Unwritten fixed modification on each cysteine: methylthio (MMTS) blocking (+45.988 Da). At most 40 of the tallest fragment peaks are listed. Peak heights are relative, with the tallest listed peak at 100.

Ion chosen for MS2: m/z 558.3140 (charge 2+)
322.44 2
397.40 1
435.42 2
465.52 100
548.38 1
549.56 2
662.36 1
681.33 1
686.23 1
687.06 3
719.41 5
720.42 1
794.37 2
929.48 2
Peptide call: ADPLGNLIFR (0.99)
Modifications: none
Chemical formula: C51H82N14O14
Monoisotopic mass: 1114.6135 Da
Precursor mass error: -0.0 ppm
Matched intensity: 89%
Bond coverage: 5 of 9
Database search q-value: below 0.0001
Taxon: Bemisia tabaci
Matched peaks:
y2: 322.44
y8++: 465.52
y4: 548.38
b7: 681.33
y6: 719.41
y6 13C: 720.42

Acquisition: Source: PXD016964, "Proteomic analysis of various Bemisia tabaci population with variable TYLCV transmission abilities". The sample was prepared from Bemisia tabaci. Sample conditions: material: whole adult insects; medium: cotton seedlings. Proteins were cut into peptides with trypsin. These spectra were measured on LTQ Orbitrap Velos. The fragment scans are low resolution (about ±0.5 m/z).